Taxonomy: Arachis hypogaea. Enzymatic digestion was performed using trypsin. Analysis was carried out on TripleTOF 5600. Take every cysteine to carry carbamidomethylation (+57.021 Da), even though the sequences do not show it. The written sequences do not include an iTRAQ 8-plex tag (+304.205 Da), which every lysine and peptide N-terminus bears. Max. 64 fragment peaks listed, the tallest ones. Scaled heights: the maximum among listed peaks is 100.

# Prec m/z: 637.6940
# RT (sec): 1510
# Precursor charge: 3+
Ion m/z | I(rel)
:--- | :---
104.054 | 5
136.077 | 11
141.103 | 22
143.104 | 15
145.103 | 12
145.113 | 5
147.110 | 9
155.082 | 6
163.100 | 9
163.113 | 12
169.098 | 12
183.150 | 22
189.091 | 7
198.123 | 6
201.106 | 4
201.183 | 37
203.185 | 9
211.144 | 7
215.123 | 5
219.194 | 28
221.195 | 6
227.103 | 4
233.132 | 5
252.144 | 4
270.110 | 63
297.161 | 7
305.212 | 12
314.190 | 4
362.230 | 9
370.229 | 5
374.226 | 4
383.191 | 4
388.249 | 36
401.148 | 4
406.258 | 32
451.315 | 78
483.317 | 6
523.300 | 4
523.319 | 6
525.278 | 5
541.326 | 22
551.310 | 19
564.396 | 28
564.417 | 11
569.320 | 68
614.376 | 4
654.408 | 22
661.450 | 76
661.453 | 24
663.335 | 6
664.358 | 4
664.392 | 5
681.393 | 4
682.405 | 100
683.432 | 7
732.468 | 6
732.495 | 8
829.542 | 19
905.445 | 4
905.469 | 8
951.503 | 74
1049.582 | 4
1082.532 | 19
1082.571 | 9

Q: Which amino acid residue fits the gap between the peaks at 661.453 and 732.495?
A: Between the peaks lies a gap of 71.042, matching alanine (A), for which the residue mass is 71.037.

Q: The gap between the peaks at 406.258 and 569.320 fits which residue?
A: The gap comes to 163.062. The residue that fits is tyrosine (Y), residue mass 163.063.

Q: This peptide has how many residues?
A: 12 residues.

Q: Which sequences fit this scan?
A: TYLPGDMPAPLK, high

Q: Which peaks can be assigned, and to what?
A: 104.054 [imm(M)]; 136.077 [imm(Y)]; 155.082 [internal-PG]; 169.098 [internal-PA]; 211.144 [internal-LP]; 305.212 [tag ion]; 383.191 [internal-LPGD]; 401.148 [internal-PGDM]; 406.258 [b1]; 451.315 [y1]; 541.326 [a2]; 551.310 [b2-H2O]; 564.396 [y2]; 569.320 [b2]; 654.408 [a3]; 661.453 [y3]; 664.392 [b3-H2O]; 682.405 [b3]; 732.495 [y4]; 829.542 [y5]; 951.503 [b6]; 1082.532 [b7]

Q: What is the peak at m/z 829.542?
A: m/z 829.542 represents y5, namely the last 5 residues (PAPLK), charge 1+.